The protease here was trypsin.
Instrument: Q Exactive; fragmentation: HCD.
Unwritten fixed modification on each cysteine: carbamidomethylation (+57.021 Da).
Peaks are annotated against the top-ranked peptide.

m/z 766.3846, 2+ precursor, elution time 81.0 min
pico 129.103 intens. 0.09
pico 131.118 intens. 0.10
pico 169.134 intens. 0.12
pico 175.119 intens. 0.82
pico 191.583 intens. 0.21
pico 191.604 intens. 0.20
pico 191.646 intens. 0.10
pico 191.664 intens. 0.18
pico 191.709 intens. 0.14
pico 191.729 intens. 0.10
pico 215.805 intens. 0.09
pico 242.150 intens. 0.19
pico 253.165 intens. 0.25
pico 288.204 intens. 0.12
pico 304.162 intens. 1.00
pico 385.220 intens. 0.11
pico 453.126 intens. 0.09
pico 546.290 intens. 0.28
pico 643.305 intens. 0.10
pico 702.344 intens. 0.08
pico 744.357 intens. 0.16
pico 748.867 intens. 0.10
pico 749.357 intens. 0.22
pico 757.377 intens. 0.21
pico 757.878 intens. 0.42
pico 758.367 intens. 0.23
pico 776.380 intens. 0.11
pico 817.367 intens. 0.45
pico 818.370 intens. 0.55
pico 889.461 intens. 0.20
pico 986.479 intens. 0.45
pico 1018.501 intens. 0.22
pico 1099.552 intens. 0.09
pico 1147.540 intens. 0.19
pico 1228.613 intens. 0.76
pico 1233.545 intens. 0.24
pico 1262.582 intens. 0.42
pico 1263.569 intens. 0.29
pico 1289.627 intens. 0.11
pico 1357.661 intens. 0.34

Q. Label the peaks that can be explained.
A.
y_2: 304.162
y_1: 175.119
b_10: 1228.613
b_8: 986.479
parent-NH3^2+: 757.878
y_10: 1262.582
b_11: 1357.661
y_4: 546.290
b_2-NH3: 253.165
y_6-H2O: 758.367
y_8: 1018.501
parent-H2O^2+: 757.377
y_7: 889.461
y_9: 1147.540
y_6: 776.380
b_3: 385.220
b_5: 643.305
b_9: 1099.552

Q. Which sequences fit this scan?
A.
- LRDEEITELEER | near certain, 99%

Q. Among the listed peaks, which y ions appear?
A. y1, y2, y4, y6, y7, y8, y9 and y10.

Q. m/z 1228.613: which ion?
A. The ion observed at m/z 1228.613 is b_10. It represents the first 10 residues (LRDEEITELE), charge 1+.

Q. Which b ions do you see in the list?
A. b3, b5, b8, b9, b10 and b11.

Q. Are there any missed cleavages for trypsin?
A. The missed-cleavage count is 1, with no cut after R2.